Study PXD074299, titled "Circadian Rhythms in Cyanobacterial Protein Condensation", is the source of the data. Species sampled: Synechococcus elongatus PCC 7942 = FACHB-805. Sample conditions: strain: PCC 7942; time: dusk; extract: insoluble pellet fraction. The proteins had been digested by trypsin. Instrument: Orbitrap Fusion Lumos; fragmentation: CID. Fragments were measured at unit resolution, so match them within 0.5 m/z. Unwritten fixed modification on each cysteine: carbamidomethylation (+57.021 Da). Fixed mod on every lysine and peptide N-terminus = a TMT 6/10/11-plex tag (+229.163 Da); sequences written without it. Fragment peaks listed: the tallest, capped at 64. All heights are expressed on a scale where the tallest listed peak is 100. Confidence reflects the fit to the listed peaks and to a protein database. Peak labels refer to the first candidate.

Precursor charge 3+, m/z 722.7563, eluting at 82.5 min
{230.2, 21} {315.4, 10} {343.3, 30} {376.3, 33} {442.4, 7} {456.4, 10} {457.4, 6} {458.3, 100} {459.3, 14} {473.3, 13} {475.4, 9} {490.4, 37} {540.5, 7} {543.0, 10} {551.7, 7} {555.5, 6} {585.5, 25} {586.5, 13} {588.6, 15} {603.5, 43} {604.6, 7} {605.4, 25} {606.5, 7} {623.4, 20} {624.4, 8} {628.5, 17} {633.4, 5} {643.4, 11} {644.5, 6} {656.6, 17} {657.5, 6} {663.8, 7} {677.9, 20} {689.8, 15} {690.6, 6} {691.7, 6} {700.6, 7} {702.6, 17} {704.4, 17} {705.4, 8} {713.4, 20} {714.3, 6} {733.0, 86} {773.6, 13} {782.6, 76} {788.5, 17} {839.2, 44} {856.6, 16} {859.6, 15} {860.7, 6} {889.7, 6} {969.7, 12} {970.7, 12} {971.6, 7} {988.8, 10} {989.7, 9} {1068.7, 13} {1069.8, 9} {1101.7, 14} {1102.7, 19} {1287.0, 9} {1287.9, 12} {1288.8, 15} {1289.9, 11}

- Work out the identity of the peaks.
  315.4 = a1 | 343.3 = b1 | 376.3 = y1 | 473.3 = y2-NH3 | 490.4 = y2 | 543.0 = b9-H2O^2+ | 585.5 = y3-H2O | 603.5 = y3 | 604.6 = y3 iso1 | 643.4 = b4 | 644.5 = b4 iso1 | 702.6 = y4 | 733.0 = b12^2+ | 773.6 = y5 | 782.6 = b13^2+ | 839.2 = b14^2+ | 1102.7 = b9

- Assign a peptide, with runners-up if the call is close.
  LNSVTTGSIYQAVINK (confident, 99%)

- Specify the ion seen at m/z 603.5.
  The peak at m/z 603.5 is y3: the last 3 residues (INK), charge 1+.

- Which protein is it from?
  CTP synthase (pyrG, Q54775), residues 86 to 101 (not unique: other genes encoding it, 1).

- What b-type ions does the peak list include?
  b1, b4, b9, b12, b13 and b14.